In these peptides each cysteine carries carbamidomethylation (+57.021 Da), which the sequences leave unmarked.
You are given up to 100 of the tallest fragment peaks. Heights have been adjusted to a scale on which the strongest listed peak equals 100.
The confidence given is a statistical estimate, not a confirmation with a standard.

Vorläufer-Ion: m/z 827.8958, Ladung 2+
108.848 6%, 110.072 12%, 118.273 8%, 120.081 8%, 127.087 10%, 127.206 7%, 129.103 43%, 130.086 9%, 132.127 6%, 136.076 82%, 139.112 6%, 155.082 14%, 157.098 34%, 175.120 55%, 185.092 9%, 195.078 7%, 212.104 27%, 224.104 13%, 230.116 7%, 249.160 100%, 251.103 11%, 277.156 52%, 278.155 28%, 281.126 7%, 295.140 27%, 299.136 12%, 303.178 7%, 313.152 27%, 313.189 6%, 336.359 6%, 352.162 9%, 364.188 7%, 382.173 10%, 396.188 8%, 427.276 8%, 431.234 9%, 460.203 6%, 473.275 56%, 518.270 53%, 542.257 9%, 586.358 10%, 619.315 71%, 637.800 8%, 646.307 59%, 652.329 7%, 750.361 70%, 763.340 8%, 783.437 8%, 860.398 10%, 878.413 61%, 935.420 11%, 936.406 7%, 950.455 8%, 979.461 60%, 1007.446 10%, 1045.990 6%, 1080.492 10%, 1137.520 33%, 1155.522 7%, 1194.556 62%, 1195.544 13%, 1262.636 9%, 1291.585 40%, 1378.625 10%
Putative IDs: {"LYSPGGTTQMTSQQR": "99%"}
Modified residues: none; Elemental formula: C68H111N21O25S; Monoisotopic mass: 1653.7781 Da; Explained intensity: 71%; Protein match: C2H2 transcription factor (NCU02621, Q7SFZ9); Location: 518-532; Organism: Neurospora crassa
Annotated peaks:
mz,ion
175.120,y1
303.178,y2
431.234,y3
619.315,y5
750.361,y6
878.413,y7
979.461,y8
1080.492,y9
1194.556,y11
1291.585,y12
646.307,y12^2
1378.625,y13
277.156,b2
364.188,b3
518.270,b5
1137.520,b11
860.398,y7-18
637.800,y12-17^2
249.160,a2
127.087,int. PG-28
155.082,int. PG
157.098,int. SP-28
185.092,int. SP
212.104,int. PGG
251.103,int. YS
299.136,int. SPGG
313.152,int. PGGT
542.257,int. PGGTTQ
136.076,imm. Y

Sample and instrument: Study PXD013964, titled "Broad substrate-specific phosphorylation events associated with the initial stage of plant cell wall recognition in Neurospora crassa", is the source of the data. Sample species: Neurospora crassa. The peptides result from digestion with trypsin. Spectra from Q Exactive.